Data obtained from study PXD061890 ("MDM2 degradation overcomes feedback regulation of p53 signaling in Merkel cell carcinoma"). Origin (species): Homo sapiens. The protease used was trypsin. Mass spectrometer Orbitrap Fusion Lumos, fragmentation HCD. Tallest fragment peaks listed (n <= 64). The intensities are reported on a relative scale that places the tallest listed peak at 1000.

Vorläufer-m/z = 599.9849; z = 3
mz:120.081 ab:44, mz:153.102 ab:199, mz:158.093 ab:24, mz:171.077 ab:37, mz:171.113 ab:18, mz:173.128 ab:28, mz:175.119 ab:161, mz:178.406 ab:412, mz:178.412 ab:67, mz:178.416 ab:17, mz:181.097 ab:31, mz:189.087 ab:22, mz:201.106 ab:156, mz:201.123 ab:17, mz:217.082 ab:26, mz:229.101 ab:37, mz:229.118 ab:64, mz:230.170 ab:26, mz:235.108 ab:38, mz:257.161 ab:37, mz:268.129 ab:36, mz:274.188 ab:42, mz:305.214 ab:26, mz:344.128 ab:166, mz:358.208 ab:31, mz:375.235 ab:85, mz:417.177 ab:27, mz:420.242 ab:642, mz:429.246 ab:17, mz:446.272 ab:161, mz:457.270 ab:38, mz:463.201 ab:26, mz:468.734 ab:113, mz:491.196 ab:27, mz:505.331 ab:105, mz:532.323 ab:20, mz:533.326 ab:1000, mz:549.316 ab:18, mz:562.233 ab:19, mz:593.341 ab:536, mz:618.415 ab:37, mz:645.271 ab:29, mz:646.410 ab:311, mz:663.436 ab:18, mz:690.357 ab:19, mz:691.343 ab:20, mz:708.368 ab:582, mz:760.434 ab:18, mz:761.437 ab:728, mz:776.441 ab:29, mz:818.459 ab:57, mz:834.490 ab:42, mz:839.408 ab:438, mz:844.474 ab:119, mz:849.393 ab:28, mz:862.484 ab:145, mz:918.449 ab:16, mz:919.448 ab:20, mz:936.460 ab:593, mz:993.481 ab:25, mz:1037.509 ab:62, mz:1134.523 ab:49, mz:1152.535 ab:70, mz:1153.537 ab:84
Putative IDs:
- [TMTpro]-DIIDTPMDFATVR [firm, 99%]
Mods: a TMTpro tag on the N-terminus; Molecular formula: C73[13C]7H129N17[15N]2O25S; Explained intensity: 85%; Backbone bonds with an ion: 12 of 12; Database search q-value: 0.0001; Protein match: PH-interacting protein (PHIP, Q8WWQ0); Protein positions: 1355-1367
Assignments:
y1	175.119
y2	274.188
y3	375.235
y4	446.272
y5	593.341
y6	708.368
y7	839.408
y8	936.460
y8 2+	468.734
y9	1037.509
y10	1152.535
b1	420.242
b2	533.326
b3	646.410
b4	761.437
b5	862.484
y1-NH3	158.093
y2-NH3	257.161
y3-NH3	358.208
y4-NH3	429.246
y6-H2O	690.357
y6-NH3	691.343
y8-H2O	918.449
y10-H2O	1134.523
b5-H2O	844.474
a2	505.331
a3	618.415
a5	834.490
internal-TV-CO	173.128
internal-DT-CO	189.087
internal-PM-CO	201.106
internal-TV	201.123
internal-DT	217.082
internal-PM	229.101
internal-ID	229.118
internal-PMD	344.128
internal-PMDF	491.196
internal-PMDFA	562.233
immonium F	120.081
cleaved tag	305.214
y10 isotope	1153.537